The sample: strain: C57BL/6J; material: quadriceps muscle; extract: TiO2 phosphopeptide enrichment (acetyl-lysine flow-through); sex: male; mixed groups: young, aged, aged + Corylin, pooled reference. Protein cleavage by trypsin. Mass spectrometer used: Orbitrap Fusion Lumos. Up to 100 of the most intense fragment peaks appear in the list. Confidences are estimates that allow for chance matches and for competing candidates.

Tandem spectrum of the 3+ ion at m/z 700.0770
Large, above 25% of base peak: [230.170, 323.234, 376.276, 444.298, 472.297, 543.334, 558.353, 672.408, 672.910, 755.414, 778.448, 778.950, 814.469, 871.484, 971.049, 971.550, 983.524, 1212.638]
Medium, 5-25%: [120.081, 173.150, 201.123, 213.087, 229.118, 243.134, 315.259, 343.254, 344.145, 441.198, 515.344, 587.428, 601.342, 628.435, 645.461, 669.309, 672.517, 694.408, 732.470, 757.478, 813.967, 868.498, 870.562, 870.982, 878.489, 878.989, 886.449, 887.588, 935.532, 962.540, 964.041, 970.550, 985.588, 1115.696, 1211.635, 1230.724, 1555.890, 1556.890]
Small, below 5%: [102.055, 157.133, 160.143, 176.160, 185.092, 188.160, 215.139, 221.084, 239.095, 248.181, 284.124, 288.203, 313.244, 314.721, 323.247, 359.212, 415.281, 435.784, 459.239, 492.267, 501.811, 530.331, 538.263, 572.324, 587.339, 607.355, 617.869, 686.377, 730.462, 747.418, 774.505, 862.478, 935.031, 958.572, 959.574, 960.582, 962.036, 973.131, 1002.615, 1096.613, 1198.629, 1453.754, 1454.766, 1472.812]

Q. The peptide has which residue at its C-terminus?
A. Residue: lysine (K).

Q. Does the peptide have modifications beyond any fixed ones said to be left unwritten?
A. Yes, the peptide carries a TMT 6/10/11-plex tag on the N-terminus and a TMT 6/10/11-plex tag on K14.

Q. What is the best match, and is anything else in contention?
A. [TMT6plex]-LEAPDIDLDLELRK[TMT6plex]
P(correct): 99%

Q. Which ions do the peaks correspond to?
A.
102.055	E immonium
185.092	internal-PD-CO
201.123	internal-DI-CO
213.087	internal-PD
215.139	internal-LE-CO
229.118	internal-DI
230.170	tag ion
243.134	internal-LE
284.124	internal-APD
314.721	y3-NH3(2+)
315.259	a1
323.234	y3(2+)
343.254	b1
344.145	internal-DID
376.276	y1
435.784	y5-NH3(2+)
441.198	internal-PDID
444.298	y5(2+)
472.297	b2
501.811	y6(2+)
515.344	a3
543.334	b3
558.353	y7(2+)
607.355	y8-NH3(2+)
628.435	y3-NH3
645.461	y3
669.309	internal-PDIDLD
672.408	y9(2+)
672.910	y9(2+) 13C
694.408	parent-NH3(3+)
755.414	b5
757.478	y4-NH3
774.505	y4
778.448	y11(2+)
778.950	y11(2+) 13C
813.967	y12(2+)
814.469	y12(2+) 13C
868.498	b6
870.562	y5-NH3
878.489	y13(2+)
878.989	y13(2+) 13C
887.588	y5
983.524	b7
985.588	y6-NH3
1002.615	y6
1096.613	b8
1115.696	y7
1211.635	b9
1212.638	b9 13C
1230.724	y8
1453.754	b11
1454.766	b11 13C
1555.890	y11
1556.890	y11 13C

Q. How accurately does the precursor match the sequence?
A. Error in ppm: +0.2 (calculated m/z 700.0768).

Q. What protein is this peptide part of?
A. Titin (Ttn, A2ASS6), residues 24726 to 24739; number of other genes with the same peptide: 1.

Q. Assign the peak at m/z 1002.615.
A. The peak at m/z 1002.615 belongs to y6, i.e. the last 6 residues (DLELRK), charge 1+.

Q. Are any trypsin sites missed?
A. missed=1; after R13.